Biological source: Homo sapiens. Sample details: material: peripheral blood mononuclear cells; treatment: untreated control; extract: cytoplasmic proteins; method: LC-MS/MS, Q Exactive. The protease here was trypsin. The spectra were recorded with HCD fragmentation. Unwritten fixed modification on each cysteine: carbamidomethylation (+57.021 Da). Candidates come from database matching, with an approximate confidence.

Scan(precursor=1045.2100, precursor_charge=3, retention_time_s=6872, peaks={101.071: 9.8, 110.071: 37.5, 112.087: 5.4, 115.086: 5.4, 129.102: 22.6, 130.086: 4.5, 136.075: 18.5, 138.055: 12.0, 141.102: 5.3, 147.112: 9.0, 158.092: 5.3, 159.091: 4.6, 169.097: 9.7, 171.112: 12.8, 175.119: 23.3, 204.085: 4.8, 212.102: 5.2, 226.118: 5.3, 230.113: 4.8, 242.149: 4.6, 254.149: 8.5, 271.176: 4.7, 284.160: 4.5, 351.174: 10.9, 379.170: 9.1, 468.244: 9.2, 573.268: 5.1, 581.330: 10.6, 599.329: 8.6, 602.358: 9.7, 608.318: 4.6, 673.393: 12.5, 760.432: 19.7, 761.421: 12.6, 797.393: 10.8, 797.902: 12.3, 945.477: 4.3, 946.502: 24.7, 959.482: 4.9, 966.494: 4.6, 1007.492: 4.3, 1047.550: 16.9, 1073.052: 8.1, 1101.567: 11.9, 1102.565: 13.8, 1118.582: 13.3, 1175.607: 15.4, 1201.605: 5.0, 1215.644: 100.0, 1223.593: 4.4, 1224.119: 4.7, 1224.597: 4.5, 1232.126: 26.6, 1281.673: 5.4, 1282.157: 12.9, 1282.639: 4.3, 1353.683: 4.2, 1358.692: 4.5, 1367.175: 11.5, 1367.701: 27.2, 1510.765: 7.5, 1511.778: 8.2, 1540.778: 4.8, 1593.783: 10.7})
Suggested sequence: IGTQGNVNFGGRPQLPGSHPATWSAGGIISR isolated at M+1, probable, 90%
Intensity explained: 66%
Cleavages seen: 16 of 30
Species: Homo sapiens
Neutral mass: 3132.608 Da (M+1 peak)
Stretches of unproven order: I1-G2, T3-Q4, G5-N6, N8-F9, G11-R12, P13-L15, P16-H19, G26-S30
Assigned peaks: 101.07 (imm(Q)), 110.07 (imm(H)), 112.09 (imm(R-NH3)), 141.10 (internal-PA-CO), 158.09 (y1-NH3), 159.09 (imm(W)), 169.10 (internal-PA), 171.11 (b2), 175.12 (y1), 212.10 (internal-TQ-H2O), 226.12 (internal-PQ), 230.11 (internal-TQ), 242.15 (internal-QL), 254.15 (b3-H2O), 379.17 (internal-PGSH), 599.33 (y12-H2O++), 602.36 (y6), 608.32 (y12++), 673.39 (y7), 760.43 (y8), 797.39 (y16++), 797.90 (y16++ iso1), 946.50 (y9), 959.48 (b19++), 966.49 (y19++), 1047.55 (y10), 1073.05 (y21++), 1101.57 (y22++), 1118.58 (y11), 1201.61 (b12), 1215.64 (y12), 1223.59 (y24-NH3++), 1232.13 (y24++), 1281.67 (y25++), 1358.69 (y27-NH3++), 1367.18 (y27++), 1593.78 (y16)